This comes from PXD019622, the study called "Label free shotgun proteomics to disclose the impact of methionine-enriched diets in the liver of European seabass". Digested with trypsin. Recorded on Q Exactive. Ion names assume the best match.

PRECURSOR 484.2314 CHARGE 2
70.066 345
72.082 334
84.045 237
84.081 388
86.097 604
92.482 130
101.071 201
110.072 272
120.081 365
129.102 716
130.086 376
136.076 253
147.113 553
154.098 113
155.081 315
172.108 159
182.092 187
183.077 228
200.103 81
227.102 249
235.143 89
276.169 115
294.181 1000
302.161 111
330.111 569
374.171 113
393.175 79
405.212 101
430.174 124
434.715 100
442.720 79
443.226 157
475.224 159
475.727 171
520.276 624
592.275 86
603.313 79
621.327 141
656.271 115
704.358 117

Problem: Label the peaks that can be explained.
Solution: 147.113 (y1), 294.181 (y2), 520.276 (y4), 621.327 (y5), 200.103 (b2), 129.102 (y1-18), 130.086 (y1-17), 276.169 (y2-18), 405.212 (y3-18), 603.313 (y5-18), 302.161 (y5-18^2), 704.358 (y6-64), 182.092 (b2-18), 183.077 (b2-17), 330.111 (b3-17), 430.174 (b4-18), 656.271 (b6-18), 101.071 (a1), 172.108 (a2), 475.224 (p-18^2), 227.102 (int(PE)), 374.171 (int(PEF)), 70.066 (imm. P), 84.045 (imm. E-18), 84.081 (imm. K-17), 120.081 (imm. F), 475.727 (p-18^2 iso1)

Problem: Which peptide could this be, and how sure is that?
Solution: QAM(ox)TPEFK
How sure: 0.99